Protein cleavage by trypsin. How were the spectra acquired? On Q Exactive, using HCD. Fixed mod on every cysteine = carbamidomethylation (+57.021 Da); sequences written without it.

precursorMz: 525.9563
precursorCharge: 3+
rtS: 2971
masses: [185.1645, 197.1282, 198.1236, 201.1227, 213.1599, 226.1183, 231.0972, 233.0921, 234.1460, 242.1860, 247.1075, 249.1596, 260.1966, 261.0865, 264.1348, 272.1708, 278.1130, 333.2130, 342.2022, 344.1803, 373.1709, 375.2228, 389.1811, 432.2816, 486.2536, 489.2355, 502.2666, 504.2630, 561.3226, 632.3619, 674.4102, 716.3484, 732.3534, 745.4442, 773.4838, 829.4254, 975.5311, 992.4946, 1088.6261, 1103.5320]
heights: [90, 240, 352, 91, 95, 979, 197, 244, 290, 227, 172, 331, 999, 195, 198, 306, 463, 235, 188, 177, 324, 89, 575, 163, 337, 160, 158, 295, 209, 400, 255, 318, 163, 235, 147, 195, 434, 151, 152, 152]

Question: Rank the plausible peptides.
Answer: {"VPQYITEIKEDIK": "90%"}

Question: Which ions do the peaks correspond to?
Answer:
197.1282: b2
242.1860: y2-H2O
260.1966: y2
344.1803: internal-ITE
373.1709: internal-KED
375.2228: y3
389.1811: internal-PQY
486.2536: y4-H2O
502.2666: internal-PQYI
504.2630: y4
632.3619: y5
732.3534: internal-PQYITE
745.4442: y6
975.5311: y8
1088.6261: y9

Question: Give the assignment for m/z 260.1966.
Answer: The peak at m/z 260.1966 comes from y2, that is, the last 2 residues (IK), charge 1+.

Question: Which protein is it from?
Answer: Enkurin domain-containing protein (LMXM_24_0100, E9AWK0), residues 175 to 187.

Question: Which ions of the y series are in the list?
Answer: y2, y3, y4, y5, y6, y8 and y9.